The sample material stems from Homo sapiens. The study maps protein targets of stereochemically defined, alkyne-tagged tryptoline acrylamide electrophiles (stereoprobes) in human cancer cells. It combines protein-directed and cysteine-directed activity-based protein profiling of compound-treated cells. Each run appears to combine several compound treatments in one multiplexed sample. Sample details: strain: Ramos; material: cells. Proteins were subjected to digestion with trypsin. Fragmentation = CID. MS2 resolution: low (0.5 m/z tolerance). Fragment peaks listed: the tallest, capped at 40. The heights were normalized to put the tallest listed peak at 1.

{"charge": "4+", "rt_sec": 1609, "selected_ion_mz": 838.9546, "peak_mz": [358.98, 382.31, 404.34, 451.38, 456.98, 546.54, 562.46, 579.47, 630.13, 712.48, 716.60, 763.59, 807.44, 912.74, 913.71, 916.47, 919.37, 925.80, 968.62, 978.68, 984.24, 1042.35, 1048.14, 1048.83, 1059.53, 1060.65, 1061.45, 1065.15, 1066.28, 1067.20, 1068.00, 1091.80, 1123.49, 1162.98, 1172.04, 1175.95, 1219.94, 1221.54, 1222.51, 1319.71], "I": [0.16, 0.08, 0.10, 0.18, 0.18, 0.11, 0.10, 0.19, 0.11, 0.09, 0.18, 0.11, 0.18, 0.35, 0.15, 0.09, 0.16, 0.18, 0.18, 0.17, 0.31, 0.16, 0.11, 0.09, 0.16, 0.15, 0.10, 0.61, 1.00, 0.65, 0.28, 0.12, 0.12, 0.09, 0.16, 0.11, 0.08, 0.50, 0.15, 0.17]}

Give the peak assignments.
y1 +K[+304.2071] at 451.38 | y2 +Q at 579.47 | y3 +H at 716.60 | y3^2+ at 358.98 | y5 +PV at 912.74 | y5^2+ at 456.98 | y8^2+ +SC[+57.0215]V at 630.13 | y13^3+ at 712.48 | b1 +[+304.2071]-V at 404.34 | b4 +C[+57.0215]QA at 763.59 | b6 +SQ at 978.68 | b8 +LQ at 1219.94 | b11^2+ +GQK[+304.2071] at 919.37 | b13^2+ +EE at 1048.14 | b16^2+ +SC[+57.0215]V at 1221.54 | b19^3+ +PVH at 925.80 | b20^3+ +Q at 968.62 | y2-NH3 at 562.46 | b15-H2O^2+ at 1162.98 | b2-H2O or b7^2+ at 546.54 | b7 or b14^2+ at 1091.80 | b15^2+ or y7 at 1172.04 | y5 M+1 at 913.71

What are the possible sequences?
[+304.2071]-VC[+57.0215]QASQLQGQK[+304.2071]EESC[+57.0215]VPVHQK[+304.2071]
Conf.: 99%
Also possible: none found

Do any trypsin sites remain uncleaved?
1: after K11.